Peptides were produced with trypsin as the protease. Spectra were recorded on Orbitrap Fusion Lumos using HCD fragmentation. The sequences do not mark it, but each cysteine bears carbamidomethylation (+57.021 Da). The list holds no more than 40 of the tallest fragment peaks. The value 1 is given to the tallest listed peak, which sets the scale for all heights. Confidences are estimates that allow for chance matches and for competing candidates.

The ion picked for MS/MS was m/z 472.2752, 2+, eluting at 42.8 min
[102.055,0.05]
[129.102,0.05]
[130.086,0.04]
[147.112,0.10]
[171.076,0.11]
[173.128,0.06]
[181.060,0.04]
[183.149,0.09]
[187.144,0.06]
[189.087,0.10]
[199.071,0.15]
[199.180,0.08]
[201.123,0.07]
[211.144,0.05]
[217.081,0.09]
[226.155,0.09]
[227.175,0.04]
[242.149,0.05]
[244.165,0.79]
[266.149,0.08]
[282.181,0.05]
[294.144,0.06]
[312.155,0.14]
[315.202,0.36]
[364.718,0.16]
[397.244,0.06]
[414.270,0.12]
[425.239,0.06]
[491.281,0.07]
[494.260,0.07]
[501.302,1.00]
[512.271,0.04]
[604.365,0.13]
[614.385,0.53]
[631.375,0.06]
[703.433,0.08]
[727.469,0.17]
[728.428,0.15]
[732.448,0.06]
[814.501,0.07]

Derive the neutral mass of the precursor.
The calculation (m/z − 1.00728) × 2 returns 942.536 Da.

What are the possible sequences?
#1 ESLLSVAPK (prob. 99%)

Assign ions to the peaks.
102.055 = a1+ | 129.102 = y1-H2O+ | 130.086 = y1-NH3+ | 147.112 = y1+ | 173.128 = internal SL-CO | 189.087 = a2+ | 199.071 = b2-H2O+ | 199.180 = internal LL-CO | 201.123 = internal SL | 217.081 = b2+ | 226.155 = y2-H2O+ | 227.175 = internal LL | 242.149 = y5-H2O++ | 244.165 = y2+ | 312.155 = b3-H2O+ | 315.202 = y3+ | 397.244 = y4-NH3+ | 414.270 = y4+ | 425.239 = b4-H2O+ | 501.302 = y5+ | 512.271 = b5-H2O+ | 614.385 = y6+ | 727.469 = y7+ | 814.501 = y8+